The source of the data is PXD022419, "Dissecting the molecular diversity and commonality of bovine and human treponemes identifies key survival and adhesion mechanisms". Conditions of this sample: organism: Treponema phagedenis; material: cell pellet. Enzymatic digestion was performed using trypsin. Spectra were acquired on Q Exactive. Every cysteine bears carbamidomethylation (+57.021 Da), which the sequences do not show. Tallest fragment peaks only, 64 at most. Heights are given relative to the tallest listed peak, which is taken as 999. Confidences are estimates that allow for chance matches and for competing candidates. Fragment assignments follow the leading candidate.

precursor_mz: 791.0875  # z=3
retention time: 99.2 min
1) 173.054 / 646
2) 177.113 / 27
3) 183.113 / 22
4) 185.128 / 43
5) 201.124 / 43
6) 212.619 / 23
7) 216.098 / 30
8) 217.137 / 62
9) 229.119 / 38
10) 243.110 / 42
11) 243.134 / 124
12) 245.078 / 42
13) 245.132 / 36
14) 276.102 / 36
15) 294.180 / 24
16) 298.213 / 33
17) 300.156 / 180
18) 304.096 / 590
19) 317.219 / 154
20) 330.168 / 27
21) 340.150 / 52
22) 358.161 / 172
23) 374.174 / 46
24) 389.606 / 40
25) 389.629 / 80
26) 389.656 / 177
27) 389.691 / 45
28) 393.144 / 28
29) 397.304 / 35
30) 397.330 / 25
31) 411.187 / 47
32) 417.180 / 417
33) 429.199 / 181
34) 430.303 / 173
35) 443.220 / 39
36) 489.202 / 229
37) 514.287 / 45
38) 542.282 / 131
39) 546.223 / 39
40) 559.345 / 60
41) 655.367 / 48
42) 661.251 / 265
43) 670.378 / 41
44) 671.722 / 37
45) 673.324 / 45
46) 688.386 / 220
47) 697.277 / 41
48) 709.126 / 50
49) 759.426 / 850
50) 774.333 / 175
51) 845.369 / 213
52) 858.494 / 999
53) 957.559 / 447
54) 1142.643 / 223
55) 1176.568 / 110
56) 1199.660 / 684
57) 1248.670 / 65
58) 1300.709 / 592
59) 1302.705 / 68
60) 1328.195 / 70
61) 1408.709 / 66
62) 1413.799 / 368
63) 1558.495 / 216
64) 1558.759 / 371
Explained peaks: 173.054 (b1), 185.128 (internal-IA), 201.124 (internal-DI-CO), 216.098 (internal-TGG), 217.137 (internal-ML-CO), 229.119 (internal-DI), 243.110 (internal-GGQ), 243.134 (internal-LE), 245.078 (internal-ED), 245.132 (internal-ML), 276.102 (a2), 298.213 (internal-IAI), 300.156 (internal-DIA), 304.096 (b2), 317.219 (y3), 340.150 (internal-LED-H2O), 358.161 (internal-LED), 374.174 (internal-MLE), 417.180 (b3), 429.199 (internal-EDIA), 430.303 (y4), 489.202 (internal-MLED), 546.223 (b4), 559.345 (y5), 661.251 (b5), 670.378 (y6-H2O), 688.386 (y6), 759.426 (y7), 774.333 (b6), 845.369 (b7), 858.494 (y8), 957.559 (y9), 1142.643 (y11), 1199.660 (y12), 1300.709 (y13), 1413.799 (y14)
Top hit: (carb)-EMLEDIAILTGGQVVAEELGIK
Probability: 90%
Modified residues: carbamylation on the N-terminus
Elemental formula: C103H175N25O36S
Calculated monoisotopic mass: 2370.2352 Da
Share of listed intensity explained: 81%
Backbone bonds with an ion: 18 of 21
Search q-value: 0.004
Protein match: Chaperonin GroEL (groL, A0A0B7GQ81)
Position in protein: 286-307